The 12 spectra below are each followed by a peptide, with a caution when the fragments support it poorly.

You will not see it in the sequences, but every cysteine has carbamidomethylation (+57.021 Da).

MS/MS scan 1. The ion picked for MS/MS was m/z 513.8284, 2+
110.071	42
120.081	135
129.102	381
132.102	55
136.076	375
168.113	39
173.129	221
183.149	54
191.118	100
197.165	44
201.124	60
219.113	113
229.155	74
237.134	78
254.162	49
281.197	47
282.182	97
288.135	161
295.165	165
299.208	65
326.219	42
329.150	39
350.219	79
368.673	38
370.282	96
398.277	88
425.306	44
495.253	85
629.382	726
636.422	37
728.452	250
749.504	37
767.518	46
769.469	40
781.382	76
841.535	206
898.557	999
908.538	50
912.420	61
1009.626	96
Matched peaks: 629.382 y5, 728.452 y6, 841.535 y7, 898.557 y8, 299.208 b3, 398.277 b4, 326.219 b6++, 168.113 b2-H2O, 281.197 b3-H2O, 282.182 b3-NH3, 370.282 a4, 254.162 int(PR)
Top candidate: KGLVPRIIM, probability 0.99

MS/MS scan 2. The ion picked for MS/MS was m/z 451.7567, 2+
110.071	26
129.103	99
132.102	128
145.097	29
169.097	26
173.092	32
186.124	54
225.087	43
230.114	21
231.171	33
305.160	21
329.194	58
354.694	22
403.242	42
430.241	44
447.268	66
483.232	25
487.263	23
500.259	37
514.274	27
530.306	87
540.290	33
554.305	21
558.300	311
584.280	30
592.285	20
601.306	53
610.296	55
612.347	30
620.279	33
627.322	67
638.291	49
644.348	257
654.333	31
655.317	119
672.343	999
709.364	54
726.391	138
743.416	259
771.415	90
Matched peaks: 132.102 y1, 231.171 y2, 173.092 b2, 329.194 b3, 430.241 b4, 558.300 b5, 672.343 b6, 771.415 b7, 540.290 b5-H2O, 654.333 b6-H2O, 655.317 b6-NH3, 145.097 a2, 530.306 a5, 644.348 a6, 743.416 a7, 230.114 int(TQ), 487.263 int(TRTQ), 500.259 int(RTQN)
Top candidate: ATRTQNVL, probability 0.99

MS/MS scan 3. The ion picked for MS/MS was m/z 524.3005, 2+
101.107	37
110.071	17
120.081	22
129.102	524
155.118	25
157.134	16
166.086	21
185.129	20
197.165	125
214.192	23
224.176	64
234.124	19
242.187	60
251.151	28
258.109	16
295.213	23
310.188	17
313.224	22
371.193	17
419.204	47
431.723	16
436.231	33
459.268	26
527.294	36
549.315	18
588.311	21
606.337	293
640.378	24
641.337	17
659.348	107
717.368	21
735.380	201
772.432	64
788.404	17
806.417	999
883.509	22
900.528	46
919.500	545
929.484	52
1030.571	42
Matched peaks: 166.086 y1, 436.231 y3, 549.315 y4, 606.337 y5, 735.380 y6, 806.417 y7, 919.500 y8, 242.187 b2, 313.224 b3, 419.204 y3-NH3, 717.368 y6-H2O, 788.404 y7-H2O, 224.176 b2-H2O, 295.213 b3-H2O, 101.107 a1, 214.192 a2, 157.134 int(LA-CO), 185.129 int(LA), 258.109 int(AEG), 371.193 int(LAEG), 120.081 Imm-F
Top candidate: KLAEGIRNF, probability 0.99

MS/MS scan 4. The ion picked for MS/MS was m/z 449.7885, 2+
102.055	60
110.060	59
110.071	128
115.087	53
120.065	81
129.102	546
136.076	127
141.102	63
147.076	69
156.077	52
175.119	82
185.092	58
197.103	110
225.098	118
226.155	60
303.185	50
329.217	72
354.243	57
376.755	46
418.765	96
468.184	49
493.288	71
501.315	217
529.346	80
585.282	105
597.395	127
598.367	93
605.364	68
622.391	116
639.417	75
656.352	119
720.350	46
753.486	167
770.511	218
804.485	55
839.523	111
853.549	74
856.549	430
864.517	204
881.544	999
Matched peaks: 147.076 y1, 529.346 y4, 639.417 b5, 376.755 b6++, 197.103 b2-NH3, 622.391 b5-NH3
Top candidate: GRRIRIQ, probability 0.40

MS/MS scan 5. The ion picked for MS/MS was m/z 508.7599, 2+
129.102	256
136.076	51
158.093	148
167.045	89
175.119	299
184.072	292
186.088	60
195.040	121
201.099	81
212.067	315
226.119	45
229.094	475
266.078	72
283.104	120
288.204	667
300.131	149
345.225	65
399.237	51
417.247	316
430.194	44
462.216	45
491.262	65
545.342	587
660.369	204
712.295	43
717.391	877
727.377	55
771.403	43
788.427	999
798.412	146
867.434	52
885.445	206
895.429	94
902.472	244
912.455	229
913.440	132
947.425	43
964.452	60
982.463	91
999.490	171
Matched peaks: 175.119 y1, 288.204 y2, 417.247 y3, 545.342 y4, 660.369 y5, 717.391 y6, 788.427 y7, 902.472 y8, 229.094 b2, 300.131 b3, 158.093 y1-NH3, 399.237 y3-H2O, 771.403 y7-NH3, 885.445 y8-NH3, 212.067 b2-NH3, 283.104 b3-NH3, 712.295 b7-NH3, 201.099 a2, 186.088 int(NA), 430.194 int(GDKE)
Top candidate: NNAGDKEIR, probability 0.99

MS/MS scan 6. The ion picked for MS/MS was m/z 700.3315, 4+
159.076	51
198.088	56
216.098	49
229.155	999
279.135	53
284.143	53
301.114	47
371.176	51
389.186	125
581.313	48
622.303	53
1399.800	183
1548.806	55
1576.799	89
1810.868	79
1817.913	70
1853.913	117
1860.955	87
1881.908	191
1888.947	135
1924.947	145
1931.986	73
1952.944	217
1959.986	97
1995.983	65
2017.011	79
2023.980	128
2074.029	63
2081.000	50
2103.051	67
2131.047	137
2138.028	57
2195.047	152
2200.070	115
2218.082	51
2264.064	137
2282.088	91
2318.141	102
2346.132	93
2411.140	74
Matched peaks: 229.155 y2, 389.186 y3, 301.114 b3, 1576.799 b14, 1810.868 b16, 1881.908 b17, 1952.944 b18, 2023.980 b19, 2081.000 b20, 2138.028 b21, 2195.047 b22, 2282.088 b23, 371.176 y3-H2O, 1817.913 b17-CH4SO, 1888.947 b18-CH4SO, 1959.986 b19-CH4SO, 2017.011 b20-CH4SO, 2074.029 b21-CH4SO, 2131.047 b22-CH4SO, 2218.082 b23-CH4SO, 2264.064 b23-H2O, 2346.132 b24-CH4SO, 159.076 a2, 1548.806 a14, 1853.913 a17, 1924.947 a18, 1995.983 a19, 198.088 int(SQ-H2O), 216.098 int(SQ)
Top candidate: DANADAERIRKAQHSM(ox)AAAGGGSQCPL, probability 0.90

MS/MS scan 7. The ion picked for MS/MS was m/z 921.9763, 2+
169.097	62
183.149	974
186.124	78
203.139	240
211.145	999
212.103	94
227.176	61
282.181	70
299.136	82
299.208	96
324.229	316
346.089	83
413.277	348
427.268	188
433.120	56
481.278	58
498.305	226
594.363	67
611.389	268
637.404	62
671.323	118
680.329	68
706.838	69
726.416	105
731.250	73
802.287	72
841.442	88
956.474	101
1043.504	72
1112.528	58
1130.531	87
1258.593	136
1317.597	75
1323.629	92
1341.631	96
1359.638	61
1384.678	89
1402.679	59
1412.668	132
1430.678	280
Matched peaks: 203.139 y2, 413.277 y4, 299.208 b3, 427.268 b4, 498.305 b5, 611.389 b6, 726.416 b7, 841.442 b8, 956.474 b9, 1043.504 b10, 1130.531 b11, 1258.593 b12, 1359.638 b13, 680.329 b13++, 1430.678 b14, 282.181 b3-NH3, 481.278 b5-NH3, 594.363 b6-NH3, 1112.528 b11-H2O, 1341.631 b13-H2O, 671.323 b13-H2O++, 1412.668 b14-H2O, 706.838 b14-H2O++, 1402.679 a14, 169.097 int(AP), 183.149 int(PI-CO), 186.124 int(GK), 211.145 int(PI), 227.176 int(IL), 324.229 int(PIL), 346.089 int(DDD), 433.120 int(DDDS)
Top candidate: LGKQAIDDDSSQTAPILA, probability 0.99

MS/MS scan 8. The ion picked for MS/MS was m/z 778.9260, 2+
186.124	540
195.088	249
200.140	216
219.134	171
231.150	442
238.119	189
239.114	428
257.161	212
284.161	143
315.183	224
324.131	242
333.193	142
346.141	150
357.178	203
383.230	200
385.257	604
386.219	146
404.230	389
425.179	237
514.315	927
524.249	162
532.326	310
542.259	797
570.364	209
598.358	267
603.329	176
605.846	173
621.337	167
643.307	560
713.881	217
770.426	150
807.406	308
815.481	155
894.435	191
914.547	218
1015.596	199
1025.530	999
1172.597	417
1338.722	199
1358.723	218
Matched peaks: 219.134 y2, 542.259 y5, 643.307 y6, 1025.530 y10, 1172.597 y11, 200.140 b2, 257.161 b3, 385.257 b4, 532.326 b5, 815.481 b8, 914.547 b9, 1015.596 b10, 1338.722 b13, 524.249 y5-H2O, 514.315 b5-H2O, 186.124 int(GK), 195.088 int(HG), 239.114 int(TH), 284.161 int(PSV), 324.131 int(HGE), 333.193 int(GKF), 383.230 int(PSVV), 404.230 int(AGKF), 425.179 int(THGE), 621.337 int(PSVVTH)
Top candidate: KAGKFPSVVTHGESL, probability 0.99

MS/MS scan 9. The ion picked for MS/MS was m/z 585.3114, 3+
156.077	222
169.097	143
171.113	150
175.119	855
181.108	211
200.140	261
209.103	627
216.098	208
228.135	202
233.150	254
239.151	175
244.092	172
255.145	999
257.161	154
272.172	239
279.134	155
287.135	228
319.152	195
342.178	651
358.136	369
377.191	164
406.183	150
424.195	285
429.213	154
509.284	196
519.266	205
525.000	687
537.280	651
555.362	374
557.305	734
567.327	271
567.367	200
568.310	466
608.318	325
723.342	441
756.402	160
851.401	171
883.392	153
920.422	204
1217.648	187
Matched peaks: 233.150 y2, 1217.648 y11, 209.103 b2, 424.195 b4, 537.280 b5, 608.318 b6, 723.342 b7, 851.401 b8, 319.152 b3-H2O, 406.183 b4-H2O, 519.266 b5-H2O, 920.422 b9-H2O, 181.108 a2, 509.284 a5, 287.135 int(AQS)
Top candidate: HAQSIADQSQAKQKTL, probability 0.90

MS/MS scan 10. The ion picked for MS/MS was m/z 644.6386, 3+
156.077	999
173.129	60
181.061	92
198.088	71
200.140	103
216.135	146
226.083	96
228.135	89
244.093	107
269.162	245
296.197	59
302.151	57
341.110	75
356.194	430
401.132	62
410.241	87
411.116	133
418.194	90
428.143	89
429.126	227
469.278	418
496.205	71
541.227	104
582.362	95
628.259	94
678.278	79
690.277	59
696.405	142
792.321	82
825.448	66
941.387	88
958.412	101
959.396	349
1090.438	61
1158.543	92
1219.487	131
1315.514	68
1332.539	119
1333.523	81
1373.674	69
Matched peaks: 156.077 y1, 269.162 y2, 356.194 y3, 469.278 y4, 582.362 y5, 696.405 y6, 825.448 y7, 1158.543 y10, 1373.674 y12, 244.093 b2, 226.083 b2-H2O, 341.110 b3-H2O, 428.143 b4-H2O, 429.126 b4-NH3, 541.227 b5-H2O, 628.259 b6-H2O, 958.412 b9-H2O, 959.396 b9-NH3, 1090.438 b10-NH3, 1219.487 b11-NH3, 1332.539 b12-H2O, 1333.523 b12-NH3, 200.140 int(NI-CO), 216.135 int(SK), 228.135 int(NI), 418.194 int(SKSD)
Top candidate: QDDSLSKSDMENIISIH, probability 0.99

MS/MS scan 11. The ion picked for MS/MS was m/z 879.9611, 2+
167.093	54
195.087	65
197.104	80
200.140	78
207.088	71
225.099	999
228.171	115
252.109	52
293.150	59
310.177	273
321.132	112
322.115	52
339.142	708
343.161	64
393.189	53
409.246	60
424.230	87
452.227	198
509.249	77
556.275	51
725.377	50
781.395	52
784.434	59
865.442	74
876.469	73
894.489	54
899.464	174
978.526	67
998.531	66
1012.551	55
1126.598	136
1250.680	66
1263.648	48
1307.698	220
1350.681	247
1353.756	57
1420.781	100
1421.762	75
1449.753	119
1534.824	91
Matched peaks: 310.177 y2, 409.246 y3, 865.442 y8, 978.526 y9, 1250.680 y12, 1307.698 y13, 1420.781 y14, 1534.824 y15, 225.099 b2, 339.142 b3, 452.227 b4, 509.249 b5, 781.395 b8, 894.489 b9, 1350.681 b14, 1449.753 b15, 725.377 b15++, 293.150 y2-NH3, 207.088 b2-H2O, 321.132 b3-H2O, 322.115 b3-NH3, 876.469 b9-H2O, 197.104 a2, 424.230 a4, 1421.762 a15, 228.171 int(VK), 252.109 int(HN), 343.161 int(NLD)
Top candidate: SHNIGSGKLGGNLDVKY, probability 0.99

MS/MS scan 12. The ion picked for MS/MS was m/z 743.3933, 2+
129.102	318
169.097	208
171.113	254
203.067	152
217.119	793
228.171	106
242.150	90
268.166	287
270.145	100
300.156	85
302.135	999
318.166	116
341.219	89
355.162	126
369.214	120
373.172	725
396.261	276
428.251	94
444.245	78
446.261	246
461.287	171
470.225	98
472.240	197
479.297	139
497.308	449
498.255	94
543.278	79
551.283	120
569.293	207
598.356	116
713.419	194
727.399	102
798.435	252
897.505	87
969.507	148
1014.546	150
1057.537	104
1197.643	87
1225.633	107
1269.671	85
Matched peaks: 217.119 y2, 318.166 y3, 446.261 y4, 713.419 y7, 1014.546 y10, 203.067 b2, 302.135 b3, 373.172 b4, 472.240 b5, 543.278 b6, 1269.671 b13, 300.156 y3-H2O, 428.251 y4-H2O, 598.356 y6-H2O, 355.162 b4-H2O, 444.245 a5, 169.097 int(PA), 171.113 int(VA), 228.171 int(VK), 242.150 int(AVA), 268.166 int(PAV), 270.145 int(TPA), 341.219 int(VAVA), 369.214 int(TPAV), 396.261 int(PAVK), 497.308 int(PAVKT)
Top candidate: SDVAVAETPAVKTPT, probability 0.99

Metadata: Biological source: Caenorhabditis elegans. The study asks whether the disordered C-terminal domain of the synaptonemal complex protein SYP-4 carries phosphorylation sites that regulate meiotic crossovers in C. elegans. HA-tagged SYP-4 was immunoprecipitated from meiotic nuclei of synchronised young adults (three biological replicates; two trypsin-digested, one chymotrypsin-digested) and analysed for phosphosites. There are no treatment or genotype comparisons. Proteins were digested with chymotrypsin.